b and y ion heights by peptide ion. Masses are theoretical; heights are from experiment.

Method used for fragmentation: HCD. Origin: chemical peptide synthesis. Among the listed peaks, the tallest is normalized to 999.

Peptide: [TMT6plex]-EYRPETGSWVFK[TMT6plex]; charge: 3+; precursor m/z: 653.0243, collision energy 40
339.692 110 "b_3^2"
359.213 290 "b_1"
376.276 819 "y_1"
388.219 20 "b_4^2"
452.740 120 "b_5^2"
503.264 20 "b_6^2"
522.276 150 "b_2"
523.344 999 "y_2"
531.775 50 "b_7^2"
575.291 180 "b_8^2"
622.413 460 "y_3"
668.330 300 "b_9^2"
678.377 90 "b_3"
717.864 120 "b_10^2"
791.399 70 "b_11^2"
799.930 170 "y_11^2"
808.492 120 "y_4"
895.524 70 "y_5"
904.473 60 "b_5"
952.545 80 "y_6"
1005.520 20 "b_6"
1053.593 40 "y_7"
1062.542 30 "b_7"
1149.574 180 "b_8"
1279.688 90 "y_9"
1335.653 80 "b_9"
1434.721 40 "b_10"

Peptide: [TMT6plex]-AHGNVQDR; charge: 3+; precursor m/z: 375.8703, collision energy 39
175.119 480 "y_1"
219.637 999 "b_2^2"
248.147 200 "b_3^2"
290.146 150 "y_2"
301.207 639 "b_1"
305.169 240 "b_4^2"
354.703 70 "b_5^2"
418.204 340 "y_3"
438.266 170 "b_2"
495.288 110 "b_3"
517.273 200 "y_4"
609.331 140 "b_4"
631.316 70 "y_5"
688.337 130 "y_6"

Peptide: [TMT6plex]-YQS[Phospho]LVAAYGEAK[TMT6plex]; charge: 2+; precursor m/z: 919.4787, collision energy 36
376.276 779 "y_1"
393.234 999 "b_1"
447.313 739 "y_2"
521.292 579 "b_2"
576.355 140 "y_3"
633.377 490 "y_4"
796.440 350 "y_5"
867.477 280 "y_6"
900.443 50 "b_5"
938.514 370 "y_7"
971.480 30 "b_6"
1037.583 130 "y_8"
1150.667 60 "y_9"

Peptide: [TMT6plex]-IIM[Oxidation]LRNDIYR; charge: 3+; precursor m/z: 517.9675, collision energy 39
175.119 931 "y_1"
338.182 227 "y_2"
343.254 500 "b_1"
418.722 45 "y_6^2"
436.783 23 "b_5^2"
451.266 999 "y_3"
456.338 659 "b_2"
475.264 182 "y_7^2"
493.805 23 "b_6^2"
551.318 908 "b_7^2"
566.293 204 "y_4"
603.374 159 "b_3"
605.324 23 "y_9^2"
607.860 159 "b_8^2"
680.336 431 "y_5"
689.392 68 "b_9^2"
716.458 23 "b_4"

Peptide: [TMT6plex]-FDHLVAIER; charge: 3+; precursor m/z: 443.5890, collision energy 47
175.119 310 "y_1"
304.162 40 "y_2"
315.166 40 "b_3^2"
377.239 140 "b_1"
417.246 30 "y_3"
488.283 130 "y_4"
492.266 999 "b_2"
587.351 90 "y_5"
629.324 110 "b_3"
700.435 20 "y_6"

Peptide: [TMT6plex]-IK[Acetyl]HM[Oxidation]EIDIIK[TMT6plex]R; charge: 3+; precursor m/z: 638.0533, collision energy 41
175.119 539 "y_1"
266.692 30 "y_2^2"
323.234 30 "y_3^2"
325.713 430 "b_3^2"
343.254 450 "b_1"
379.776 999 "y_4^2"
399.231 70 "b_4^2"
437.290 50 "y_5^2"
463.752 50 "b_5^2"
493.832 150 "y_6^2"
513.360 679 "b_2"
532.377 40 "y_2"
558.353 70 "y_7^2"
577.807 30 "b_7^2"
645.461 80 "y_3"
650.419 230 "b_3"
758.545 160 "y_4"
873.572 80 "y_5"
986.656 70 "y_6"
1115.699 50 "y_7"